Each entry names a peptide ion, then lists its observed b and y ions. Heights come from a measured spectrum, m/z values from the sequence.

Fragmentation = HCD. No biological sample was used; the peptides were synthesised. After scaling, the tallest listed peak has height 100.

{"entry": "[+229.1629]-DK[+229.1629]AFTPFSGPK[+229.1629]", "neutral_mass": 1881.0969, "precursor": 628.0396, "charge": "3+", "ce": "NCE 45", "Mz": [1180.656, 1109.619, 1021.608, 962.551, 920.561, 861.503, 773.492, 769.461, 764.450, 705.395, 702.455, 676.884, 633.368, 617.382, 559.834, 530.350, 511.308, 473.328, 460.784, 431.255, 387.250, 376.276, 351.731, 345.197, 265.679, 237.168], "I": [2, 3, 7, 3, 14, 32, 21, 2, 33, 7, 23, 2, 5, 90, 5, 75, 38, 100, 90, 1, 92, 85, 63, 98, 3, 21], "ion": ["y(9)", "y(8)", "b(5)", "y(7)", "b(4)", "y(6)", "b(3)", "y(10)^2", "y(5)", "b(9)^2", "b(2)", "b(8)^2", "b(7)^2", "y(4)", "b(6)^2", "y(3)", "b(5)^2", "y(2)", "b(4)^2", "y(6)^2", "b(3)^2", "y(1)", "b(2)^2", "b(1)", "y(3)^2", "y(2)^2"]}

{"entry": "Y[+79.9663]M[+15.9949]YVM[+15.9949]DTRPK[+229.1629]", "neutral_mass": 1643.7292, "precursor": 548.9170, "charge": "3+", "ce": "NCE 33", "Mz": [701.357, 627.839, 554.136, 546.308, 496.773, 473.328, 423.256, 391.072, 376.276, 365.742, 315.218], "I": [3, 100, 4, 31, 23, 7, 7, 19, 2, 53, 2], "ion": ["y(9)^2", "y(8)^2", "b(3)", "y(7)^2", "y(6)^2", "y(2)", "y(5)^2", "b(2)", "y(1)", "y(4)^2", "y(3)^2"]}

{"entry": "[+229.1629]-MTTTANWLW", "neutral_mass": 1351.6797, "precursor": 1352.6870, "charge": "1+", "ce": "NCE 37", "Mz": [1148.597, 1035.513, 849.434, 735.391, 664.354, 563.306, 462.258, 361.211], "I": [3, 16, 100, 53, 55, 39, 33, 37], "ion": ["b(8)", "b(7)", "b(6)", "b(5)", "b(4)", "b(3)", "b(2)", "b(1)"]}

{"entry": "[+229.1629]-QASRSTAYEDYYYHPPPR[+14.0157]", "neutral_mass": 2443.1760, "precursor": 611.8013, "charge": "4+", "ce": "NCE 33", "Mz": [982.952, 914.423, 832.891, 780.415, 751.360, 669.828, 655.637, 617.352, 612.315, 553.775, 547.793, 480.293, 383.240, 309.180, 286.187, 240.650, 189.135], "I": [1, 21, 30, 2, 22, 26, 4, 7, 100, 3, 1, 55, 7, 7, 1, 13, 2], "ion": ["b(14)^2", "b(13)^2", "b(12)^2", "y(6)", "b(11)^2", "b(10)^2", "b(14)^3", "y(5)", "b(9)^2", "y(8)^2", "b(8)^2", "y(4)", "y(3)", "y(5)^2", "y(2)", "y(4)^2", "y(1)"]}

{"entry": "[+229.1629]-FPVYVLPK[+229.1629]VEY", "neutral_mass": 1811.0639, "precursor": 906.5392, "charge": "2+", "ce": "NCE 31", "Mz": [1435.840, 1338.787, 1239.719, 1076.655, 977.587, 948.576, 864.503, 835.492, 816.002, 767.450, 751.481, 736.423, 718.424, 701.947, 573.360, 474.291, 377.239], "I": [88, 5, 19, 16, 33, 32, 100, 26, 28, 2, 16, 18, 4, 16, 13, 4, 82], "ion": ["y(10)", "y(9)", "y(8)", "y(7)", "y(6)", "b(6)", "y(5)", "b(5)", "b(10)^2", "y(4)", "b(9)^2", "b(4)", "y(10)^2", "b(8)^2", "b(3)", "b(2)", "b(1)"]}

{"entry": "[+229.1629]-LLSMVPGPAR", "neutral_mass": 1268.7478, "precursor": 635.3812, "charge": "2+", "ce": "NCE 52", "Mz": [927.508, 814.424, 773.479, 727.392, 674.411, 596.352, 543.370, 497.283, 456.338, 400.230, 343.254, 343.209, 246.156, 175.119], "I": [7, 7, 9, 3, 35, 8, 100, 37, 51, 9, 74, 7, 3, 69], "ion": ["y(9)", "y(8)", "b(5)", "y(7)", "b(4)", "y(6)", "b(3)", "y(5)", "b(2)", "y(4)", "b(1)", "y(3)", "y(2)", "y(1)"]}

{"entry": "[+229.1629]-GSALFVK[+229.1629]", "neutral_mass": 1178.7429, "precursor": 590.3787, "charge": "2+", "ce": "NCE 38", "Mz": [806.534, 804.482, 735.497, 705.413, 622.413, 558.345, 475.344, 445.261, 376.276, 374.224, 287.192], "I": [13, 35, 17, 63, 44, 61, 33, 49, 100, 21, 16], "ion": ["y(5)", "b(6)", "y(4)", "b(5)", "y(3)", "b(4)", "y(2)", "b(3)", "y(1)", "b(2)", "b(1)"]}

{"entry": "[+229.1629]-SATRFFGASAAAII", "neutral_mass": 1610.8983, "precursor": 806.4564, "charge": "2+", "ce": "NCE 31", "Mz": [1367.727, 1296.690, 1225.653, 740.909, 684.367, 648.849, 648.359, 613.330, 577.811, 534.295, 245.186], "I": [4, 2, 1, 53, 100, 34, 2, 9, 2, 1, 6], "ion": ["b(12)", "b(11)", "b(10)", "b(13)^2", "b(12)^2", "b(11)^2", "y(13)^2", "b(10)^2", "b(9)^2", "b(8)^2", "y(2)"]}

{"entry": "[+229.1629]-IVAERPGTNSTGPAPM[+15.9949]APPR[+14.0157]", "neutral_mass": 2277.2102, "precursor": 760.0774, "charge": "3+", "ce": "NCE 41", "Mz": [1580.859, 1412.770, 912.977, 866.455, 839.460, 818.915, 798.503, 790.933, 769.403, 755.415, 706.888, 698.365, 678.378, 642.402, 627.854, 601.313, 584.338, 513.360, 476.793, 454.277, 442.323, 399.755, 383.240, 349.686, 343.254, 286.187, 189.135], "I": [4, 4, 6, 3, 9, 3, 5, 100, 3, 26, 70, 10, 15, 24, 6, 3, 8, 18, 2, 30, 31, 18, 42, 8, 51, 7, 38], "ion": ["b(14)", "b(12)", "b(16)^2", "y(8)", "b(15)^2", "y(16)^2", "b(5)", "b(14)^2", "y(7)", "b(13)^2", "b(12)^2", "y(6)", "b(11)^2", "b(4)", "b(10)^2", "y(5)", "b(9)^2", "b(3)", "b(7)^2", "y(4)", "b(2)", "b(5)^2", "y(3)", "y(6)^2", "b(1)", "y(2)", "y(1)"]}